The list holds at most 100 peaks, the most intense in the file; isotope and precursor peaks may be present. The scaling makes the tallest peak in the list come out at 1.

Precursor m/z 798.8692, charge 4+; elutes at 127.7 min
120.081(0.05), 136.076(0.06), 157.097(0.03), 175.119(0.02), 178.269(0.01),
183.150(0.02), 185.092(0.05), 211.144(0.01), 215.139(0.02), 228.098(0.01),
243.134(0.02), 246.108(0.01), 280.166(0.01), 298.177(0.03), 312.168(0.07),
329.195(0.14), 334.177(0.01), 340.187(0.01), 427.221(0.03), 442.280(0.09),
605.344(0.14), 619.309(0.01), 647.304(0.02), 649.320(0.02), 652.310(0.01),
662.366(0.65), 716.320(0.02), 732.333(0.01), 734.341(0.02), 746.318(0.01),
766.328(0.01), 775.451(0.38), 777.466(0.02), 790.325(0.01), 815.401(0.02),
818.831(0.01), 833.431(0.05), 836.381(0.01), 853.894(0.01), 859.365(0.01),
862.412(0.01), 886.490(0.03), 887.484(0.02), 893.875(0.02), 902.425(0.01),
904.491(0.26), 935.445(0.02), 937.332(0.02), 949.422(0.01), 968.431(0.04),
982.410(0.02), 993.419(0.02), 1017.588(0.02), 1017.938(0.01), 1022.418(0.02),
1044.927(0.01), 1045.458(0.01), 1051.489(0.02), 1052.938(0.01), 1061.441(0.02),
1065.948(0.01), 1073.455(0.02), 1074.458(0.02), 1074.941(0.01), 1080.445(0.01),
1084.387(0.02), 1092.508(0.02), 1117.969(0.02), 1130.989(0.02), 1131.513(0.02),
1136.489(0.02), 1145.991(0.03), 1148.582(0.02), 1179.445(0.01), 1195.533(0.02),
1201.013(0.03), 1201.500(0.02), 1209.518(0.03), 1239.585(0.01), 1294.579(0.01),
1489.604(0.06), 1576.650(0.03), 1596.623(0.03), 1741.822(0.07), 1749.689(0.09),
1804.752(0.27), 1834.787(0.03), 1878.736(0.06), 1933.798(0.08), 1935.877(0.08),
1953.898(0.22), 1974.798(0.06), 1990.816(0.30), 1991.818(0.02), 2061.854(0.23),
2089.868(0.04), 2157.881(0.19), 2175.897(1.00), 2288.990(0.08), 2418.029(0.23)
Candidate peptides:
- GNITRIQFSMMQNDESFNYIFGDEHAK [0.60]
- other [0.40]
Peak labels:
* 836.381 = y14++
* 2175.897 = y18
* 1148.582 = b10
* 1195.533 = b20++
* 2157.881 = y18-H2O
* 1834.787 = b16-H2O
* 120.081 = imm(F)
* 136.076 = imm(Y)

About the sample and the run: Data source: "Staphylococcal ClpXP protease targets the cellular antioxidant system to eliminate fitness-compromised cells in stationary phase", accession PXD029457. The analysed material came from Staphylococcus aureus. Digestion was done with trypsin. Acquired on Orbitrap Fusion Lumos.